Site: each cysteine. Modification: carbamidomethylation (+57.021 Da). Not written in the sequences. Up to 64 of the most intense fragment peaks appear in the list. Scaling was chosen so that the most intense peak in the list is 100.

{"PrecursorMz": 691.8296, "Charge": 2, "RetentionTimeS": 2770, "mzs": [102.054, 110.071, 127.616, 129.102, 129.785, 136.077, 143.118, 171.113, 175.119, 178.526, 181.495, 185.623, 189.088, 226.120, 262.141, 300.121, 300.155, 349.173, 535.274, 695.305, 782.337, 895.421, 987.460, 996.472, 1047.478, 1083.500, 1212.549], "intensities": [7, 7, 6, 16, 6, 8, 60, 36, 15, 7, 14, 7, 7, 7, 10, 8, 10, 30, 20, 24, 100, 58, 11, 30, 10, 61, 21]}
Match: GLESTLSCSVSDK
Estimated confidence: 0.99
Cleavages seen: 9 of 12; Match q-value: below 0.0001; Protein match: Transmembrane protein (TGME49_232120, S8GK54); Location: 1205-1217; Residues the ladder does not order: G1-L2, S9-V10, D12-K13
Ion assignments: [(262.141, "y2+"), (349.173, "y3+"), (535.274, "y5+"), (695.305, "y6+"), (782.337, "y7+"), (895.421, "y8+"), (996.472, "y9+"), (1083.500, "y10+"), (1212.549, "y11+"), (171.113, "b2+"), (300.155, "b3+"), (129.102, "y1-H2O+"), (143.118, "a2+"), (189.088, "int. ST"), (102.054, "imm E")]

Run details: Derived from Toxoplasma gondii ME49. Sample details: strain: ME49; extract: in-gel tryptic digest. Digestion enzyme: trypsin. Data acquired on Orbitrap Eclipse.